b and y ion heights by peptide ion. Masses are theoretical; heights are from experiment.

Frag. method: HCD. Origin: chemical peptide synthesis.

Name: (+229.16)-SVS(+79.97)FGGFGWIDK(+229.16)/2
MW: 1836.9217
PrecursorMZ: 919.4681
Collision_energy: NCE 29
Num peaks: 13
317.202 210 b_1
376.276 999 y_1
416.271 280 b_2
491.303 230 y_2
604.387 220 y_3
790.466 90 y_4
847.488 230 y_5
994.556 50 y_6
1051.577 80 y_7
1108.599 170 y_8
1255.667 180 y_9
1347.634 50 b_10
1462.661 110 b_11

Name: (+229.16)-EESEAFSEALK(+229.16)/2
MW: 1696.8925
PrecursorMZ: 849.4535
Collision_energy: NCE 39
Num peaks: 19
359.213 569 b_1
376.276 999 y_1
488.255 500 b_2
489.360 410 y_2
560.397 460 y_3
575.287 250 b_3
689.440 130 y_4
704.330 559 b_4
775.367 500 b_5
776.472 190 y_5
922.436 250 b_6
923.540 90 y_6
994.577 150 y_7
1009.468 120 b_7
1123.620 40 y_8
1138.510 220 b_8
1209.547 190 b_9
1322.631 90 b_10
1339.694 70 y_10

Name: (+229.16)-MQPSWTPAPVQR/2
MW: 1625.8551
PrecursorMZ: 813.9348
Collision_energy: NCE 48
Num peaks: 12
175.119 500 y_1
303.178 100 y_2
361.211 999 b_1
489.269 859 b_2
499.299 230 y_4
586.322 60 b_3
667.389 220 y_6
673.354 270 b_4
768.436 50 y_7
859.433 110 b_5
960.481 80 b_6
1138.600 90 y_10

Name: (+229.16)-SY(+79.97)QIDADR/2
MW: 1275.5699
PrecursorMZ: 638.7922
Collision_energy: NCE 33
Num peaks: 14
175.119 889 y_1
290.146 60 y_2
317.202 60 b_1
361.183 999 y_3
476.210 80 y_4
560.232 50 b_2
589.294 40 y_5
688.290 120 b_3
717.353 10 y_6
801.375 90 b_4
916.401 460 b_5
960.382 20 y_7
987.439 50 b_6
1102.466 260 b_7

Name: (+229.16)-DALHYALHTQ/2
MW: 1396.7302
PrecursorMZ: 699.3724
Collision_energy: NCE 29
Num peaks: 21
147.076 140 y_1
248.124 210 y_2
345.197 200 b_1
385.183 480 y_3
415.224 410 b_5²⁺
416.234 140 b_2
450.742 999 b_6²⁺
498.267 90 y_4
507.285 370 b_7²⁺
529.318 320 b_3
569.304 80 y_5
575.814 470 b_8²⁺
626.338 350 b_9²⁺
666.377 400 b_4
732.367 50 y_6
829.441 280 b_5
869.426 30 y_7
900.478 490 b_6
1013.562 480 b_7
1053.548 20 y_9
1150.621 20 b_8

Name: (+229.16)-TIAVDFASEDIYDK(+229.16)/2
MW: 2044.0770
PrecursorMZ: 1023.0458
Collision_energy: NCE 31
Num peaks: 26
331.218 333 b_1
376.276 999 y_1
444.302 386 b_2
491.303 175 y_2
515.339 508 b_3
614.407 456 b_4
654.366 280 y_3
729.434 859 b_5
767.450 438 y_4
876.503 228 b_6
882.477 175 y_5
947.540 263 b_7
1011.520 88 y_6
1034.572 70 b_8
1098.552 280 y_7
1163.615 88 b_9
1169.589 193 y_8
1278.641 315 b_10
1316.657 491 y_9
1391.726 105 b_11
1431.684 333 y_10
1530.753 193 y_11
1554.789 53 b_12
1601.790 193 y_12
1669.816 315 b_13
1714.874 88 y_13

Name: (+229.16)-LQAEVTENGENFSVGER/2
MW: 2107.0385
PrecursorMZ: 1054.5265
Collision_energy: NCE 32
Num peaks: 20
175.119 500 y_1
343.254 999 b_1
361.183 214 y_3
460.251 71 y_4
471.313 785 b_2
542.350 357 b_3
547.283 143 y_5
671.393 785 b_4
694.352 71 y_6
770.461 500 b_5
808.395 285 y_7
871.509 214 b_6
994.459 285 y_9
1000.551 214 b_7
1108.502 214 y_10
1114.594 143 b_8
1237.544 71 y_11
1300.658 71 b_10
1338.592 214 y_12
1437.661 143 y_13

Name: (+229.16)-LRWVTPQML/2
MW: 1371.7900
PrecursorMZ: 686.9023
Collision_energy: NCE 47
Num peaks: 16
132.102 358 y_1
263.142 188 y_2
343.254 584 b_1
391.201 19 y_3
392.755 339 b_4²⁺
443.279 452 b_5²⁺
488.254 113 y_4
491.805 226 b_6²⁺
499.355 999 b_2
555.835 226 b_7²⁺
589.301 38 y_5
685.435 358 b_3
784.503 226 b_4
885.551 170 b_5
982.604 38 b_6
1110.662 94 b_7

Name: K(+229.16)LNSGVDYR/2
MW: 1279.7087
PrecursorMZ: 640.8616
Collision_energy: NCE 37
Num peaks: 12
175.119 180 y_1
338.182 999 y_2
453.209 20 y_3
471.349 80 b_2
585.392 60 b_3
672.424 20 b_4
696.331 30 y_6
729.446 90 b_5
810.374 20 y_7
828.514 70 b_6
923.458 20 y_8
943.541 539 b_7